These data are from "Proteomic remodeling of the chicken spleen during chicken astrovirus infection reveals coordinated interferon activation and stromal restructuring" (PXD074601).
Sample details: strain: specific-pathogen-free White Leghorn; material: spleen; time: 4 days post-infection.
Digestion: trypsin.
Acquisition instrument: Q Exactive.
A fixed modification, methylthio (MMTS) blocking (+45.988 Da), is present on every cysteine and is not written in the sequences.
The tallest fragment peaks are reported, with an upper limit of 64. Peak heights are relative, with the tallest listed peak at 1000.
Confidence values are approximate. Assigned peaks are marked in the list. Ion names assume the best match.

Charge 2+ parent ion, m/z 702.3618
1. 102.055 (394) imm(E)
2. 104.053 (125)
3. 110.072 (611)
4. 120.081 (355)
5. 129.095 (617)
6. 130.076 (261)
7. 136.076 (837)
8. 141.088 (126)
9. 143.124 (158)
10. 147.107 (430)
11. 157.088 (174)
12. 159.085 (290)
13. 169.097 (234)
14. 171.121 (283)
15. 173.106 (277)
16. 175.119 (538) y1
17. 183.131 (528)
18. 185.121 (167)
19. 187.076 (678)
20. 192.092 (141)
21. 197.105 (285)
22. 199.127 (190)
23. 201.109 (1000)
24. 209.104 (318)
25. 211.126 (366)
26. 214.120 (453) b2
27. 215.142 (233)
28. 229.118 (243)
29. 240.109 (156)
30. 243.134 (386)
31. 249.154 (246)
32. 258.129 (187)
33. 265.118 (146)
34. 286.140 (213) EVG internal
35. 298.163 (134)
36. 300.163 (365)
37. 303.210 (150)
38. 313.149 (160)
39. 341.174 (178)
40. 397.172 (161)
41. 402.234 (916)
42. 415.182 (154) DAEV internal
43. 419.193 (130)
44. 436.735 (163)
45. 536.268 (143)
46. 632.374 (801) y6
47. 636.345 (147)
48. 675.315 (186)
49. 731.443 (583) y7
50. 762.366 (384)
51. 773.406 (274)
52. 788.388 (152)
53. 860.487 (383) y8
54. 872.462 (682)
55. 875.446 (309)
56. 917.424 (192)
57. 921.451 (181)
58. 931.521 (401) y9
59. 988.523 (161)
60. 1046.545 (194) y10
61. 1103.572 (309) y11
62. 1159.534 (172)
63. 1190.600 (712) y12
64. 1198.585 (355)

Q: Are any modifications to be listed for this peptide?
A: No, none to report.

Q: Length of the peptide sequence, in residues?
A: It contains 14 residues.

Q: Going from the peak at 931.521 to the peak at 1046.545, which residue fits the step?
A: Observed difference: 115.024. Matching residue: aspartate (D). Residue mass: 115.027.

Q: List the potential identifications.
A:
* VNSGDAEVGSSLLR	0.99

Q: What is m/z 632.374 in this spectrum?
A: The signal at m/z 632.374 is annotated y6: the last 6 residues (GSSLLR), charge 1+.